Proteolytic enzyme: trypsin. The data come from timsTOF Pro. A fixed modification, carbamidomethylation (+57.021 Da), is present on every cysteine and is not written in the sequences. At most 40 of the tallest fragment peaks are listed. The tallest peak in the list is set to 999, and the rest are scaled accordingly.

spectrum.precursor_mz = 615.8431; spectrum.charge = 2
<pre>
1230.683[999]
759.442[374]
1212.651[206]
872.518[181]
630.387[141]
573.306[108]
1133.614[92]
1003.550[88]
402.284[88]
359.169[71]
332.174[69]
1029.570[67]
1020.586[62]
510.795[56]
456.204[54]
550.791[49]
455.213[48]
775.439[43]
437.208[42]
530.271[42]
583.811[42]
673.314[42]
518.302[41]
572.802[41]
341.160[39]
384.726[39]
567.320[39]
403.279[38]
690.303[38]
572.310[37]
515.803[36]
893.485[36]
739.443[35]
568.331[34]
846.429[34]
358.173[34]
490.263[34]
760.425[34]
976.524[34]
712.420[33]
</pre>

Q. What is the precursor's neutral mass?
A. A neutral mass of 1229.672 Da follows from (m/z − 1.00728) × 2.

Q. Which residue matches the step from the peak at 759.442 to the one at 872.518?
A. The peaks are 113.076 apart, matching leucine or isoleucine (L/I) with residue mass 113.084.

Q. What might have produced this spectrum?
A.
* PNFIELDKVR | secure, 98%

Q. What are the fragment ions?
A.
1230.683  precursor
759.442  y6
872.518  y7
630.387  y5
1133.614  y9
402.284  y3
359.169  b3
341.160  b3-18
567.320  y9^2+

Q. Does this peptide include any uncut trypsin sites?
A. The enzyme failed to cut after K8, giving a count of 1.

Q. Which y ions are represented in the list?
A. y3, y5, y6, y7 and y9.

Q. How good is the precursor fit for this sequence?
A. Error in ppm: -4.2 (calculated m/z 615.8457).

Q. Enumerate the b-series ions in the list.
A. b3.